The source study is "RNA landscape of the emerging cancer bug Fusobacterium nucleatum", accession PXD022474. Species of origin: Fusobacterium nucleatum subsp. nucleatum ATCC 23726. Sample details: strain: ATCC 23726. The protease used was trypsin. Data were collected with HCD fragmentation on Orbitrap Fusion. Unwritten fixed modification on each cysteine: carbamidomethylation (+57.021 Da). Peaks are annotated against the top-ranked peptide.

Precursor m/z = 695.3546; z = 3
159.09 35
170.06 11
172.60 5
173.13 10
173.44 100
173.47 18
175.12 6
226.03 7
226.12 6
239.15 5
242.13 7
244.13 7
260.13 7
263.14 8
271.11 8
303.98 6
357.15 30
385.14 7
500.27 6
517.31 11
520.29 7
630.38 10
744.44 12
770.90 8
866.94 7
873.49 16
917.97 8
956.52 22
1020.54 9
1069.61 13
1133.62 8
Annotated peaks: y1 +R (175.12) | y4 +TQI (517.31) | y5 +L (630.38) | y6 +N (744.44) | y7 +E (873.49) | y9 +IM[Oxidation] (1133.62) | y8-CH4SO (956.52) | y9-CH4SO (1069.61) | imm. W (159.09)
Putative IDs:
1. WTSGIYDKIM[Oxidation]ENLTQIR (confidence 90%)
Mods: oxidation on M10
Calculated monoisotopic mass: 2083.0408 Da
Error: +0.5 ppm
Explained intensity: 32%
From protein: Bacterial extracellular solute-binding protein, family 7 (HMPREF0397_0438, D5RB53)
Protein positions: 324-340
Protein's organism: Fusobacterium nucleatum
Precursor neutral mass: 2083.042 Da
Residues the ladder does not order: W1-K8, I9-M10, T14-I16